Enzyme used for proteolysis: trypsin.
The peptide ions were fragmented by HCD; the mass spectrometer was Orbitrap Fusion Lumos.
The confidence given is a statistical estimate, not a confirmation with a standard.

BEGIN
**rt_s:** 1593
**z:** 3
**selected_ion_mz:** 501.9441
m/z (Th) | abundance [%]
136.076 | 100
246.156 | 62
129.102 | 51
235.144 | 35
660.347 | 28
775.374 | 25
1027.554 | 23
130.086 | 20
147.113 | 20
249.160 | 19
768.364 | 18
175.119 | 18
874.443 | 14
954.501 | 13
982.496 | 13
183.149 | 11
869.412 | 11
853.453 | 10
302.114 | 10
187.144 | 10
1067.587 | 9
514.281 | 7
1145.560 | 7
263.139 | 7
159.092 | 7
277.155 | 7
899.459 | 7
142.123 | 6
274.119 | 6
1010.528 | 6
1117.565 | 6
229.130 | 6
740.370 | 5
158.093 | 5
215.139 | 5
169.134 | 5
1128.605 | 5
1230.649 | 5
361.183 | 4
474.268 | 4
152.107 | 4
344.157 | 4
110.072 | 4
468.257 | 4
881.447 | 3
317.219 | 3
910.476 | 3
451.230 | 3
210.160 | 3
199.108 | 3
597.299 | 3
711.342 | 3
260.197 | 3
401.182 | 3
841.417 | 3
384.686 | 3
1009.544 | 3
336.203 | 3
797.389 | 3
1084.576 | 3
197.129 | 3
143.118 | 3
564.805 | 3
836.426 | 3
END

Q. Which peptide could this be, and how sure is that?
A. VYLTPVRDENGIK - near certain, 99%

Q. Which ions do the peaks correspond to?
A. 129.102 = y_1-H2O, 130.086 = y_1-NH3, 136.076 = immonium Y, 147.113 = y_1, 235.144 = a_2, 260.197 = y_2, 263.139 = b_2, 317.219 = y_3, 468.257 = internal PVRD, 514.281 = y_9++, 564.805 = y_10++, 597.299 = internal PVRDE, 711.342 = internal PVRDEN, 1009.544 = y_9-H2O, 1010.528 = y_9-NH3, 1027.554 = y_9, 1128.605 = y_10

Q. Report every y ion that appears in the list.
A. y1, y2, y3, y9 and y10.

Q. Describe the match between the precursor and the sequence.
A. Error in ppm: +0.8 (calculated m/z 501.9437).